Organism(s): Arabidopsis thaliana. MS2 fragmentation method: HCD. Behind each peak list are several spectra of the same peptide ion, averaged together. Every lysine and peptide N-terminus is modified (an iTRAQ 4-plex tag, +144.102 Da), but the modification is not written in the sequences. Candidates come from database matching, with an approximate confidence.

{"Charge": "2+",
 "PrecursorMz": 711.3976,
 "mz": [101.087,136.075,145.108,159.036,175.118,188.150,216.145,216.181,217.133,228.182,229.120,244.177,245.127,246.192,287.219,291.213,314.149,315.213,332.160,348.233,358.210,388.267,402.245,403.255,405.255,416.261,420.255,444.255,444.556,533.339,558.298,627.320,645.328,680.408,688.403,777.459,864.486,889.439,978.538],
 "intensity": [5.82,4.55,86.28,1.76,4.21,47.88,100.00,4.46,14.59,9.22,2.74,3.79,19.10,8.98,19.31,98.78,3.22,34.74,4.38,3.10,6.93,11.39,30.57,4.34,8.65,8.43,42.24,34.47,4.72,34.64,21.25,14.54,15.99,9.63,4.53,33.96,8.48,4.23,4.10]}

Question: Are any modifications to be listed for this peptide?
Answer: No modification to report.

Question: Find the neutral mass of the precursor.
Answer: 1420.781 Da, where the mass equals 2 times (m/z − 1.00728).

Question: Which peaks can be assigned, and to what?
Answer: 291.213 y1 +K, 420.255 y2 +E, 533.339 y3 +L, 680.408 y4 +F, 777.459 y5 +P, 864.486 y6 +S, 978.538 y7 +N, 216.145 b1 +A, 315.213 b2 +V, 444.255 b3 +E, 558.298 b4 +N, 645.328 b5 +S, 402.245 y2-H2O, 627.320 b5-H2O, 188.150 a1, 287.219 a2, 416.261 a3, 217.133 PF-CO internal, 229.120 VE internal, 245.127 PF internal, 314.149 SPF-H2O internal, 332.160 SPF internal, 358.210 PFL internal, 145.108 intact tag, 403.255 y2-H2O iso1

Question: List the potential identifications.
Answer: AVENSPFLEK
Match confidence: 0.99

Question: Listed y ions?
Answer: y1, y2, y3, y4, y5, y6 and y7.

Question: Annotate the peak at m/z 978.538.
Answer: m/z 978.538 is identified as y7, representing the last 7 residues (NSPFLEK), charge 1+.

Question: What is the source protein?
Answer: Heat shock protein 90-2 (HSP90-2, P55737), residues 472 to 481 (shared; other genes: 2).

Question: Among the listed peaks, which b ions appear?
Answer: b1, b2, b3, b4 and b5.